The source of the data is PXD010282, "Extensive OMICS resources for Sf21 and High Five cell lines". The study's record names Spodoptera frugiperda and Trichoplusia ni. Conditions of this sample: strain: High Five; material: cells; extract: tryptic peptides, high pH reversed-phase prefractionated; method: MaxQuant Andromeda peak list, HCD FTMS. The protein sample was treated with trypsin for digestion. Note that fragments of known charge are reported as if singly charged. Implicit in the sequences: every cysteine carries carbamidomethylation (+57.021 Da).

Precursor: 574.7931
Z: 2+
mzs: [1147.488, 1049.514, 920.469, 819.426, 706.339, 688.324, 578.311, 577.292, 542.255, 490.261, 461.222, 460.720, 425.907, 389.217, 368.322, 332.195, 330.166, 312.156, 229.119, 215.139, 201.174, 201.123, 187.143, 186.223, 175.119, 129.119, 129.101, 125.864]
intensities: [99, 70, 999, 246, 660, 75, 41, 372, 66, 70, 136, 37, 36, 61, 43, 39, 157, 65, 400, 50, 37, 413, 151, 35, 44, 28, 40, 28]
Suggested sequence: VETLESTGGGAK
Match probability: 99%
Formula: C47H81N13O20
Calculated mass: 1147.5721 Da
Share of listed intensity explained: 86%
Cleavages seen: 8 of 11
From protein: Probable elongation factor 1-delta isoform X1 (LOC113496314, A0A7E5VSF0)
Order taken from the database: G9-K12
Ions assigned: y(4) 332.195, y(5) 389.217, y(6) 490.261, y(7) 577.292, y(8) 706.339, y(9) 819.426, y(10) 920.469, y(11) 1049.514, b(2) 229.119, b(3) 330.166, y(1)-H2O 129.101, y(8)-H2O 688.324, b(3)-H2O 312.156, a(2) 201.123, internal TL-CO 187.143, internal TL 215.139